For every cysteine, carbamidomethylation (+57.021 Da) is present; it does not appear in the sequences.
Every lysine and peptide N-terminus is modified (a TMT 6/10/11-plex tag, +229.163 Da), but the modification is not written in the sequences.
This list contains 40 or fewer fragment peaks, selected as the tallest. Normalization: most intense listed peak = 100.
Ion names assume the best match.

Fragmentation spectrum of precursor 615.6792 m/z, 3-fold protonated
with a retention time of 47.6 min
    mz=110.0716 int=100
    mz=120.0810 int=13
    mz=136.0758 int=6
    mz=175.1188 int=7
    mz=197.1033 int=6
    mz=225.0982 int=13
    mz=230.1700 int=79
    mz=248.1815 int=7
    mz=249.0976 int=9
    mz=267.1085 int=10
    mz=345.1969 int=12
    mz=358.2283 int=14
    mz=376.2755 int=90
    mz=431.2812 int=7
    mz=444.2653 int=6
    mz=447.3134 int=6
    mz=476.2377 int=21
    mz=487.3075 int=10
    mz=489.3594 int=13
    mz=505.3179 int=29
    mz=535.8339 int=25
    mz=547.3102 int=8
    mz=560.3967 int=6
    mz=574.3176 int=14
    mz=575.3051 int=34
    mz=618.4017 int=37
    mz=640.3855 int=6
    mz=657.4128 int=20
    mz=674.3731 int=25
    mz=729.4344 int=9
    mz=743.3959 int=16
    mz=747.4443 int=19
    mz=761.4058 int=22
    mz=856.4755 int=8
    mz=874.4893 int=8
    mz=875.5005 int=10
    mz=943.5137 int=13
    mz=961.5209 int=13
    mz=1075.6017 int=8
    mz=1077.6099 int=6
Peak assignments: 110.0716 -> immonium H | 376.2755 -> y1 | 230.1700 -> whole tag | 618.4017 -> y3 | 575.3051 -> b3 | 505.3179 -> y2 | 674.3731 -> b4 | 761.4058 -> b5 | 476.2377 -> b2 | 747.4443 -> y4 | 743.3959 -> b5-H2O | 943.5137 -> b7-H2O | 225.0982 -> int SH | 961.5209 -> b7 | 345.1969 -> b1 | 487.3075 -> y2-H2O | 267.1085 -> int HE | 249.0976 -> int HE-H2O | 729.4344 -> y4-H2O | 874.4893 -> b6 | 856.4755 -> b6-H2O | 547.3102 -> a3 | 197.1033 -> int SH-CO
Candidates:
- DMVVSLSHELEK: 0.99
Modifications: only the fixed ones | Elemental formula: C75[13C]8H139N17[15N]2O25S | Precursor error: +2.1 ppm | Intensity explained: 77% | Backbone bonds with an ion: 11 of 11 | From protein: Tuftelin-interacting protein 11 (Tfip11, Q9ERA6) | Protein positions: 348-359 | Species: Mus musculus | Measured neutral mass: 1844.016 Da

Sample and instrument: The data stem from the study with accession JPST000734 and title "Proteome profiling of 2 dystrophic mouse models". The sample comes from Mus musculus. The sample: strain: C57BL/6 background; material: tibialis anterior muscle; health: mixed: healthy and Duchenne muscular dystrophy models; multiplexed genotypes: wild type, mdx, mdx52 (3 mice each); fraction: IEF fraction 57. Digested with trypsin. Fragmentation was carried out by HCD, with Q Exactive as the instrument.